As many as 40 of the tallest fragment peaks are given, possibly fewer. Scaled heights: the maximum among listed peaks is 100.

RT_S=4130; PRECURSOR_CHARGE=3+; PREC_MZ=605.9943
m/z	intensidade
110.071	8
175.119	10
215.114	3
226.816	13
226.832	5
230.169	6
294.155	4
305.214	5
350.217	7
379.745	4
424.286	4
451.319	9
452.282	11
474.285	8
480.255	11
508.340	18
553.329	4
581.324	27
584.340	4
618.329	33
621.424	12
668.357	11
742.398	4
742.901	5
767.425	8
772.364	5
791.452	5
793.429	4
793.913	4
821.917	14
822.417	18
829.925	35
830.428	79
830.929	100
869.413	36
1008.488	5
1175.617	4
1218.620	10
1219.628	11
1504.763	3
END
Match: [TMTpro]-FEPIRPYEFTGR
Confidence: 0.99
Not ruled out: n/a
PTMs: a TMTpro tag on the N-terminus
Molecular formula: C79[13C]7H127N19[15N]2O22
Calculated mass: 1814.9640 Da
Precursor error: -1.6 ppm
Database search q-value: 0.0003
Observed mass: 1814.961 Da
Residues the ladder does not order: P3-R5, Y7-E8, T10-G11
What each peak is:
- 175.119: y1
- 215.114: y2-NH3
- 305.214: cleaved tag
- 424.286: a1
- 452.282: b1
- 474.285: b5²⁺
- 480.255: y4
- 553.329: a2
- 581.324: b2
- 618.329: y10²⁺
- 742.398: b9²⁺
- 742.901: b9²⁺+i
- 772.364: y6
- 869.413: y7
- 1008.488: y8-NH3
- 1218.620: y10-NH3
- 1219.628: y10-NH3+i

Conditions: The protease here was trypsin. The experiment used Orbitrap Fusion Lumos as its mass spectrometer.